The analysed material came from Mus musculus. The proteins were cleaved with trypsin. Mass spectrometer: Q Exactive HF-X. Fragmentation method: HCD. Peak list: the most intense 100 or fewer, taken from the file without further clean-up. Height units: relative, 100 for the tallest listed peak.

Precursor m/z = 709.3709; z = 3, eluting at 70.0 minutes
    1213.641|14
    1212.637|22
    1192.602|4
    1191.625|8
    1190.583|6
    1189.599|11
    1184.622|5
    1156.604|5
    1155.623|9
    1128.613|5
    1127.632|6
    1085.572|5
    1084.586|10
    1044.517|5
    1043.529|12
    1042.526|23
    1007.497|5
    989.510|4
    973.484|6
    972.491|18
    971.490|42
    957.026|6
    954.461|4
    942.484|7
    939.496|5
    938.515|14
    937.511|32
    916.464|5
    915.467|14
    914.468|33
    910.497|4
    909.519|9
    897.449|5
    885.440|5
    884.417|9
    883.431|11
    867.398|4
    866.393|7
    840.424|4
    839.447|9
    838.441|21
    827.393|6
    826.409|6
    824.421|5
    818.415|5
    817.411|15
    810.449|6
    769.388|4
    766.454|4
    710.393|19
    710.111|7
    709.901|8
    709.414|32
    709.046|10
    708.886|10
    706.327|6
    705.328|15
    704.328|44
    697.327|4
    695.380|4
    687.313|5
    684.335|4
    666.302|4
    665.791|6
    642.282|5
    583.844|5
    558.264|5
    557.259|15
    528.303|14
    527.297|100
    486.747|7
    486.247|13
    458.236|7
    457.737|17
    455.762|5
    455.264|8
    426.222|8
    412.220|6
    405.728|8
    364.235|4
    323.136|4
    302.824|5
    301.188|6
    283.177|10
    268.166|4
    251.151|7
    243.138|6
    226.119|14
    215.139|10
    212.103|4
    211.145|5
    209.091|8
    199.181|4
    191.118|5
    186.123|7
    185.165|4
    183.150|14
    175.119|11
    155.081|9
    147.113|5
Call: LEDGRGPLVFAGPIFMNHR 0.99
Modified residues: none
Formula: C96H148N28O25S
Precursor mass error: +0.8 ppm
Explained intensity: 54%
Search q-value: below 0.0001
Protein match: E3 ubiquitin-protein ligase MYCBP2 (Mycbp2, Q7TPH6)
Residues: 872-890
Measured neutral mass: 2125.091 Da
Identified fragments: 155.081 = int. GP | 175.119 = y1 | 183.150 = int. PL-CO | 211.145 = int. PL | 215.139 = a2 | 226.119 = int. AGP | 243.138 = b2 | 268.166 = int. GPL | 426.222 = y3 | 457.737 = y7^2 | 458.236 = y7^2 iso1 | 486.247 = y8^2 | 486.747 = y8^2 iso1 | 557.259 = y4 | 558.264 = y4 iso1 | 687.313 = y5-NH3 | 704.328 = y5 | 705.328 = y5 iso1 | 706.327 = y5 iso2 | 810.449 = a8 | 817.411 = y6 | 818.415 = y6 iso1 | 838.441 = b8 | 839.447 = b8 iso1 | 897.449 = y7-NH3 | 909.519 = a9 | 914.468 = y7 | 915.467 = y7 iso1 | 916.464 = y7 iso2 | 937.511 = b9 | 938.515 = b9 iso1 | 942.484 = y17^2 | 954.461 = y8-NH3 | 971.490 = y8 | 972.491 = y8 iso1 | 1042.526 = y9 | 1043.529 = y9 iso1 | 1084.586 = b10 | 1155.623 = b11 | 1189.599 = y10 | 1212.637 = b12 | 1213.641 = b12 iso1